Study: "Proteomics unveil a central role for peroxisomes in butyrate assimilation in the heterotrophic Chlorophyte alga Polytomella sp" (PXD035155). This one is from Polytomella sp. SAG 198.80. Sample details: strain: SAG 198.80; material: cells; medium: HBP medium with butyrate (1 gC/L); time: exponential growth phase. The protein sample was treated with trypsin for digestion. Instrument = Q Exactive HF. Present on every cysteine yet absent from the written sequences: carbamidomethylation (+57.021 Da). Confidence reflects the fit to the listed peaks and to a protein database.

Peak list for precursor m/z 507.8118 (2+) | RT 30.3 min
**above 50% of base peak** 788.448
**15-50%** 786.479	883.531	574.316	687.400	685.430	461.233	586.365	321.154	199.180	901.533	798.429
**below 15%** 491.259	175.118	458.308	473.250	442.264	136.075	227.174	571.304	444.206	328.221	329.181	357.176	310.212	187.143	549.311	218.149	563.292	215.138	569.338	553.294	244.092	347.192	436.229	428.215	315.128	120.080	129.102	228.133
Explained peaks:
ion	m/z
y1-H2O+	129.102
int. LT-CO	187.143
a2+	199.180
int. LT	215.138
y2+	218.149
b2+	227.174
int. LN	228.133
int. NE	244.092
b3-H2O+	310.212
int. NEA	315.128
b3+	328.221
y3-H2O+	329.181
y3+	347.192
int. LNE	357.176
int. LNEA	428.215
y8-H2O++	442.264
y4-NH3+	444.206
y4+	461.233
y5+	574.316
y6+	687.400
y7+	788.448
y8+	901.533
Top candidate: LLTLLNEAK
Posterior probability: 0.99
Formula: C46H83N11O14; Theoretical neutral mass: 1013.6121 Da; Bond coverage: 7 of 8; Measured neutral mass: 1013.609 Da; Order taken from the database: A8-K9